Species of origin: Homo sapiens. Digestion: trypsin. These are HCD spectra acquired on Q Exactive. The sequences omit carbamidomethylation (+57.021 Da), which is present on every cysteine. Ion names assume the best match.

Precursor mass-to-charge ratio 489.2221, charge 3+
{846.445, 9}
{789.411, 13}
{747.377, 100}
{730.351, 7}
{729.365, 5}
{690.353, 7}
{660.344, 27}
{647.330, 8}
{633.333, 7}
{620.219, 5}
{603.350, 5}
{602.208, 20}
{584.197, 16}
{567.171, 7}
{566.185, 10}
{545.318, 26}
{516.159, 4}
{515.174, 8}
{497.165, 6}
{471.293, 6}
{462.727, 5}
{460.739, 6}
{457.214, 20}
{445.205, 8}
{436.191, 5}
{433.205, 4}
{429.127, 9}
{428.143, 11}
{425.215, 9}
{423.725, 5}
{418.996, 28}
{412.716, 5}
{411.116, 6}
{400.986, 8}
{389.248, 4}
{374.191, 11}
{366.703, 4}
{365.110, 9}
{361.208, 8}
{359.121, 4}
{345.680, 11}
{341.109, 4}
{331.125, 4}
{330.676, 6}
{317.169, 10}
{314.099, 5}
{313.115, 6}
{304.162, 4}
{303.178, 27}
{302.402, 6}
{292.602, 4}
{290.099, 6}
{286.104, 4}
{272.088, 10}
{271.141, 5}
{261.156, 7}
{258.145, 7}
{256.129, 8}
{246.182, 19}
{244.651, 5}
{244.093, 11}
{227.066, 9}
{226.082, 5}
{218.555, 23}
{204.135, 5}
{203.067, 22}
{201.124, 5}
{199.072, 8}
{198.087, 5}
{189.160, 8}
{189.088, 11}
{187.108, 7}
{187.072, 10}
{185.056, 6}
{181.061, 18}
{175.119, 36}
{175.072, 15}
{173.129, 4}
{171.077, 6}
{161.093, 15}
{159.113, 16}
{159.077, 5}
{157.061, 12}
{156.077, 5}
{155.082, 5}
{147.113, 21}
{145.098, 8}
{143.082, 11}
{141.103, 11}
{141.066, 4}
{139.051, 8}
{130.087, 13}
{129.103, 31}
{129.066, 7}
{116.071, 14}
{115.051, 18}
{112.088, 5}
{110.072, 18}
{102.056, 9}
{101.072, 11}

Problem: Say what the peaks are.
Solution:
y1	175.119
y2	303.178
y3	545.318
y4	660.344
y4^2+	330.676
y5	747.377
y5^2+	374.191
y6	846.445
y6^2+	423.725
b2	244.093
b3	331.125
b6	620.219
y5-H2O	729.365
y5-NH3	730.351
b2-H2O	226.082
b2-NH3	227.066
b3-H2O	313.115
b3-NH3	314.099
b4-H2O	428.143
b4-NH3	429.127
b5-H2O	515.174
b5-NH3	516.159
b6-H2O	602.208
a1	101.072
int. SDS-H2O	272.088
int. SDS	290.099
int. SDK[GG]	445.205
immonium R-NH3	112.088

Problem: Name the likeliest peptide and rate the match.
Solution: QDSDSSVSDK[GG]QR
How sure: high